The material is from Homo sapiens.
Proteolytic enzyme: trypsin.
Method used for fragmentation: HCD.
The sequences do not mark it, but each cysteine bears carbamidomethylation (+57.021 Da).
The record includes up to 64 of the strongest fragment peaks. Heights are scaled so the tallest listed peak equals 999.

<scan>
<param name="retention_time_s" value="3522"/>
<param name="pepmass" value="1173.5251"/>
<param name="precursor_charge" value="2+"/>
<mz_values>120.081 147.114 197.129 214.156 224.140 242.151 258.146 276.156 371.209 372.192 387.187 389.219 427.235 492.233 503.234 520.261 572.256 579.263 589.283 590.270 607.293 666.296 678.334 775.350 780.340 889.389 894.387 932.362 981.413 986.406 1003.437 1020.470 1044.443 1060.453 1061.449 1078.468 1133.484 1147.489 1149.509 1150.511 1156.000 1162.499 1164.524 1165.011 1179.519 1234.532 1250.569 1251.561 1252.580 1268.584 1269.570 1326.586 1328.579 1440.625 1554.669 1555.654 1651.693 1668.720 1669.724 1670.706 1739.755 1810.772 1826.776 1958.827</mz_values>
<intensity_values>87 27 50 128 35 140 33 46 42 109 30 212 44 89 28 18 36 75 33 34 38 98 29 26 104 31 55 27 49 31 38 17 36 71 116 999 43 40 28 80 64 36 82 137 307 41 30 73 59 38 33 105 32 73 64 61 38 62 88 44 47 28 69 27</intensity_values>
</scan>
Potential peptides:
  QLFMSANNNFTPSNNSSSEEK | near certain
Theoretical neutral mass: 2345.0230 Da | Matched intensity: 86% | Bonds covered: 18 of 20 | Source protein: Cell growth regulator with RING finger domain protein 1 (CGRRF1, Q99675) | Position in protein: 227-247 | Protein's organism: Homo sapiens | Measured neutral mass: 2345.036 Da
Peak identities: [(120.081, "F immonium"), (147.114, "y1"), (214.156, "a2"), (224.140, "b2-H2O"), (242.151, "b2"), (258.146, "y2-H2O"), (276.156, "y2"), (371.209, "b3-H2O"), (372.192, "b3-NH3"), (387.187, "y3-H2O"), (389.219, "b3"), (492.233, "y4"), (503.234, "b4-NH3"), (520.261, "b4"), (579.263, "y5"), (589.283, "b5-H2O"), (607.293, "b5"), (666.296, "y6"), (678.334, "b6"), (775.350, "b7-NH3"), (780.340, "y7"), (889.389, "b8-NH3"), (894.387, "y8"), (981.413, "y9"), (1003.437, "b9-NH3"), (1020.470, "b9"), (1044.443, "y19-NH3^2"), (1060.453, "y10-H2O"), (1061.449, "y10-NH3"), (1078.468, "y10"), (1149.509, "b10-H2O"), (1150.511, "b10-NH3"), (1162.499, "y11-NH3"), (1164.524, "prec-H2O^2"), (1165.011, "prec-NH3^2"), (1179.519, "y11"), (1250.569, "b11-H2O"), (1251.561, "b11-NH3"), (1268.584, "b11"), (1326.586, "y12"), (1440.625, "y13"), (1554.669, "y14"), (1651.693, "y15-NH3"), (1668.720, "y15"), (1669.724, "y15 iso1"), (1739.755, "y16"), (1826.776, "y17")]